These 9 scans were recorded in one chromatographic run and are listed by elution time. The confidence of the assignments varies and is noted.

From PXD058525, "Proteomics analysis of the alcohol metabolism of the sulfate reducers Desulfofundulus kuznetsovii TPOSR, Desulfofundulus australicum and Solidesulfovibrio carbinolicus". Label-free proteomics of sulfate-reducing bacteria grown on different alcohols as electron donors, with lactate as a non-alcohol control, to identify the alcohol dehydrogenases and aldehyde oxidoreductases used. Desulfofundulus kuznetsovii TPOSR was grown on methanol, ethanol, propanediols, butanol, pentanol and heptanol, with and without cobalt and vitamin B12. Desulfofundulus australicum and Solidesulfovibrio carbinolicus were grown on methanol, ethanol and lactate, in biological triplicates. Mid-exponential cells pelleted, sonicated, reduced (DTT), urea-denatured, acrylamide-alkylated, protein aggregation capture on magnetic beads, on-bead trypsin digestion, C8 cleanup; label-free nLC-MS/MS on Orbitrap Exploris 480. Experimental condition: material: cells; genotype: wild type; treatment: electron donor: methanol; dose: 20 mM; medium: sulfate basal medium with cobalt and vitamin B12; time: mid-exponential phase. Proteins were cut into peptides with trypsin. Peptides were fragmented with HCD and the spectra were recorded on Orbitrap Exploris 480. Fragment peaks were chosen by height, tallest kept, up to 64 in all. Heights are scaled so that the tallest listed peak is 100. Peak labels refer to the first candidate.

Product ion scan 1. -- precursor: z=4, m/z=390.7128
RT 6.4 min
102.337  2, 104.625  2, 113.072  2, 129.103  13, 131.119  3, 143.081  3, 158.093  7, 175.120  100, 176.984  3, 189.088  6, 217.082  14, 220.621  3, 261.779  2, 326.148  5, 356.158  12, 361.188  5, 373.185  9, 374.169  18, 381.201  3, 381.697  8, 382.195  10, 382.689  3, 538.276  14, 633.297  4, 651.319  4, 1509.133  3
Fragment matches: none
Best match: no confident match

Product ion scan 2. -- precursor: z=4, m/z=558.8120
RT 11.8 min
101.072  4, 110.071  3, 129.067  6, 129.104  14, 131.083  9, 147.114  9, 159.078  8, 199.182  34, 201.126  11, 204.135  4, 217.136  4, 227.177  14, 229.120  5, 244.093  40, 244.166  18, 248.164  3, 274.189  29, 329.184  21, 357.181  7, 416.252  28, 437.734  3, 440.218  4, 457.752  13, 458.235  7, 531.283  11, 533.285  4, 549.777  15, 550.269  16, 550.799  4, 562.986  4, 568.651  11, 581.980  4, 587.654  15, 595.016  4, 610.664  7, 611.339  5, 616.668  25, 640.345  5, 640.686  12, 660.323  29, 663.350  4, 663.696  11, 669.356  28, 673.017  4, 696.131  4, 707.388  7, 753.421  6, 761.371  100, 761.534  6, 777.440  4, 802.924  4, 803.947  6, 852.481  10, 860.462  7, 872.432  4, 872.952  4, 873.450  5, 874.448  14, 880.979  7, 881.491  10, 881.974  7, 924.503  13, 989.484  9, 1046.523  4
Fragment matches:
  147.114 y1
  244.166 y2
  753.421 y14++
  803.947 y15++
  852.481 y16++
  568.651 y16+++
  880.979 y17++
  587.654 y17+++
  924.503 y18++
  616.668 y18+++
  640.345 y19+++
  669.356 y20+++
  227.177 b2
  663.696 b20+++
  129.104 y1-H2O
  199.182 a2
  110.071 immonium H
Best match: LLSASGPTGGHIKRPSDGKEPK
Confidence: 90%
Other contenders: -
Elemental formula: C96H162N30O31
Error: +7.5 ppm
Protein: Disulfide reductase (C3Y92_00565, A0A4P6HJ47)
Probably co-isolated: AGDITEDPATK/2 at m/z 559.28, with b2 129.067, b3 244.093, y2 248.164, b4 357.181, y4 416.252, y5 531.283, y6 660.323, y7 761.371, y9 989.484

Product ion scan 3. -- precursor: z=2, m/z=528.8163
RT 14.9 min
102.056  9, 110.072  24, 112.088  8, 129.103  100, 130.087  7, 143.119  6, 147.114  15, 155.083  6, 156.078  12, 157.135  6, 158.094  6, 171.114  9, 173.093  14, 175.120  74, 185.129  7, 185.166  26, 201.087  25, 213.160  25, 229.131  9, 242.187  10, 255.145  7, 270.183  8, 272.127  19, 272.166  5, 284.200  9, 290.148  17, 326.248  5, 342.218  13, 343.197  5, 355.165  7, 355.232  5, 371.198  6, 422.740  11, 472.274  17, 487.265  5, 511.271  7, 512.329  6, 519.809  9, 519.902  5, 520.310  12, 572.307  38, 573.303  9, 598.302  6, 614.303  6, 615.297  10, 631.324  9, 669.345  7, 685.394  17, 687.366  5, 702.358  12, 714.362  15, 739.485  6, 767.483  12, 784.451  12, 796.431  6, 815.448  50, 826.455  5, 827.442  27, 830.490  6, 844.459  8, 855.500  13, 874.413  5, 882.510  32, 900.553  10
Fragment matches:
  175.120 y1
  290.148 y2
  844.459 y7
  422.740 y7++
  472.274 y8++
  213.160 b2
  326.248 b3
  767.483 b7
  882.510 b8
  158.094 y1-NH3
  614.303 y5-H2O
  615.297 y5-NH3
  714.362 y6-NH3
  826.455 y7-H2O
  827.442 y7-NH3
  185.166 a2
  739.485 a7
  519.809 parent-H2O++
  520.310 parent-NH3++
  270.183 int IVG
  102.056 immonium E
  112.088 immonium R-NH3
Best match: LVIVGREDR
Confidence: 70%
Other contenders: -

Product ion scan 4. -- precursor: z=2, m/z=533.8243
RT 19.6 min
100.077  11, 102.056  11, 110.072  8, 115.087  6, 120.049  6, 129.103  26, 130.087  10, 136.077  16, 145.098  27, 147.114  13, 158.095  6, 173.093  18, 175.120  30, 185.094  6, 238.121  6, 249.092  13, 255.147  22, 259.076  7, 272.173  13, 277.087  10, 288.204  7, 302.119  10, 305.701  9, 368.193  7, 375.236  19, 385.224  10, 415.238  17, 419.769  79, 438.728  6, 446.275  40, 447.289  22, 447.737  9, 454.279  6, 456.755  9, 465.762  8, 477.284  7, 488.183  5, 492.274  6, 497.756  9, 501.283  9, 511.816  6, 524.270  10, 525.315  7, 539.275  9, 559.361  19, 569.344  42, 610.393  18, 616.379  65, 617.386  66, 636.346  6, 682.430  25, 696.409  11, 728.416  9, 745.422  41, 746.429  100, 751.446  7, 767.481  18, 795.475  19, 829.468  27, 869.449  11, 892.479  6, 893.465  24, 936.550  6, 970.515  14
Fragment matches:
  175.120 y1
  272.173 y2
  569.344 y5
  682.430 y6
  419.769 y7++
  477.284 y8++
  385.224 b3
  696.409 b6
  795.475 b7
  158.095 y1-NH3
  255.147 y2-NH3
  454.279 y4-H2O
  368.193 b3-NH3
  767.481 a7
  525.315 parent-NH3++
Best match: LDRLPTVPR
Confidence: 98%
Other contenders: -
Elemental formula: C47H83N15O13
Error: +4.3 ppm
Protein: Two-component system response regulator (C3Y92_03255, A0A4P6HGP7)
Probably co-isolated: ATM[Oxidation]EGLASLR/2 at m/z 532.78, with b2 173.093, y2 288.204, y3 375.236, y4 446.275, y5 559.361, y6 616.379, y7 745.422

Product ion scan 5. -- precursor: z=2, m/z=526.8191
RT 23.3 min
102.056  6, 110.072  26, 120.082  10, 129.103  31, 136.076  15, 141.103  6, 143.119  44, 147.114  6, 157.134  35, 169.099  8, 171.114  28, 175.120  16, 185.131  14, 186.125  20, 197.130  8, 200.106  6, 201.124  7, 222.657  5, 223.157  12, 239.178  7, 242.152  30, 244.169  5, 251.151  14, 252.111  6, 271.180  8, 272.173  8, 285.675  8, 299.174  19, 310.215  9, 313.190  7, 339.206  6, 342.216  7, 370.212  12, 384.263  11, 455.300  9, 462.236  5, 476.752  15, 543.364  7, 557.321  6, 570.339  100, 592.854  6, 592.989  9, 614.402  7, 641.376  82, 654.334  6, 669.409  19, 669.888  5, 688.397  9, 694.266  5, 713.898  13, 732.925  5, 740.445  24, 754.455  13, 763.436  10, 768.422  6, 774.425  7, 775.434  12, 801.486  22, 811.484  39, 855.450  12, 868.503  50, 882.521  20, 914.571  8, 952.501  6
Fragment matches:
  175.120 y1
  570.339 y6
  285.675 y6++
  641.376 y7
  754.455 y8
  811.484 y9
  882.521 y10
  171.114 b2
  242.152 b3
  299.174 b4
  143.119 a2
  271.180 a4
  141.103 int AP-CO
  157.134 int LA-CO
  169.099 int AP
  185.131 int LA
  313.190 int AGIA
  339.206 int GIAP
Best match: GLAGIAPAVAGR
Confidence: 90%
Other contenders: -
Elemental formula: C46H81N15O13
Error: +9.3 ppm
Protein: ABC transporter ATP-binding protein (C3Y92_18820, A0A4P6HUK7)

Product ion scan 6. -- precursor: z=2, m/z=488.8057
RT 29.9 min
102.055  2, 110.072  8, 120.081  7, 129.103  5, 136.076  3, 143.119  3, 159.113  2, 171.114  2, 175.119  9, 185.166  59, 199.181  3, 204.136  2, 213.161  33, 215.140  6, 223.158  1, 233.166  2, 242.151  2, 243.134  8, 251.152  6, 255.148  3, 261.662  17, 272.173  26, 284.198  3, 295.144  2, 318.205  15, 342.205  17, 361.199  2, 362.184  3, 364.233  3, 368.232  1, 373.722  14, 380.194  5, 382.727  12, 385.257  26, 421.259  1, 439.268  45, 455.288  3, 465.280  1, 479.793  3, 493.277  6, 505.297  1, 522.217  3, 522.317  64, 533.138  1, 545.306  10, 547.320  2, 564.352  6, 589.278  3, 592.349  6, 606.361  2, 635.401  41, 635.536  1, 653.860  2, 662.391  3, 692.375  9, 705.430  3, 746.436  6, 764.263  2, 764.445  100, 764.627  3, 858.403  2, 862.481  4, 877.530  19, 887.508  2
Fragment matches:
  175.119 y1
  272.173 y2
  385.257 y3
  243.134 b2
  380.194 b3
  592.349 b5
  705.430 b6
  255.148 y2-NH3
  368.232 y3-NH3
  362.184 b3-H2O
  102.055 a1
  215.140 a2
  564.352 a5
  479.793 parent-H2O++
  110.072 immonium H
Best match: ELHVLLPR
Confidence: 60%
Other contenders: -

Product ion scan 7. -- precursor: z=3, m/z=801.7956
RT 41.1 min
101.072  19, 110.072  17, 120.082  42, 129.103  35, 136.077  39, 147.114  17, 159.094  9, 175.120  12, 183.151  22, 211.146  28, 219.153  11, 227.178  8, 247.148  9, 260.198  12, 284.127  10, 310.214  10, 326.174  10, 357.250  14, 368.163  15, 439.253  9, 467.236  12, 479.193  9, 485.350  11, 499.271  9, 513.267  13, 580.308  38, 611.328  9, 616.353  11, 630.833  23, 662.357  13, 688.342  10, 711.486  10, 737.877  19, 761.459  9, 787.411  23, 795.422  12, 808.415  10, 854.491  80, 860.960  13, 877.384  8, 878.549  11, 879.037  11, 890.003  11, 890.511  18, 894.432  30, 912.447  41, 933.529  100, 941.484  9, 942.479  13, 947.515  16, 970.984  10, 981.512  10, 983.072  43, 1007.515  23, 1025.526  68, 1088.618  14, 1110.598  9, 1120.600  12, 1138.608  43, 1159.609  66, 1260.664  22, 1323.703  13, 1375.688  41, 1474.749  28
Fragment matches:
  175.120 y1
  662.357 y6
  854.491 y16++
  890.003 y17++
  933.529 y18++
  983.072 y19++
  326.174 b3
  439.253 b4
  310.214 int PLV
  101.072 immonium Q
  890.511 y17++ iso1
Best match: LDPLVSAPAARPQLIQAAATLMR
Confidence: 90%
Other contenders: -
Elemental formula: C106H183N31O30S
Error: +7.6 ppm
Protein: Pilus assembly protein PilZ (C3Y92_15235, A0A4P6HMP5)
Probably co-isolated: ETELRPADLIQGYFVVDTPDADFEKPIK/4 at m/z 802.42, with y1 147.114, y2 260.198, y3 357.250, y4 485.350, y6 761.459, b8 912.447, b9 1025.526, y10 1159.609, b12 1323.703, y12 1375.688, y13 1474.749

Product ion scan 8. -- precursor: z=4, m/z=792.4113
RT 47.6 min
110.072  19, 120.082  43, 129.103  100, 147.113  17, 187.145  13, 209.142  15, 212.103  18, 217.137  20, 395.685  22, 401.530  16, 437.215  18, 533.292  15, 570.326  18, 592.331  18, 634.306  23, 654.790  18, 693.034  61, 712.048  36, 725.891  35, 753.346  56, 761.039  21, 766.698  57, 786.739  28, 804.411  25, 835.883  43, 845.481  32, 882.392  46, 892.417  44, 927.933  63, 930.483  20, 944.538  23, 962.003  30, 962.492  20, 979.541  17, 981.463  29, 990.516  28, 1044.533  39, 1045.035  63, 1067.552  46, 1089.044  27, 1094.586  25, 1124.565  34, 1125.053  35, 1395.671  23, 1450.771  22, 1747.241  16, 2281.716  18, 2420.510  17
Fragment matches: none
Best match: no peptide assigned

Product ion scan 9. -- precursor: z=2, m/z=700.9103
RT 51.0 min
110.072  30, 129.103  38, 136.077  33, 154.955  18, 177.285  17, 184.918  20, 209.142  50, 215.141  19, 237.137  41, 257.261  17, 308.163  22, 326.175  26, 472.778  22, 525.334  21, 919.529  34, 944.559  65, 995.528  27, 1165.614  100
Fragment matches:
  919.529 y7
  326.175 b3
  308.163 b3-H2O
Best match: EPVRELFQKVR
Confidence: 45%
Other contenders: -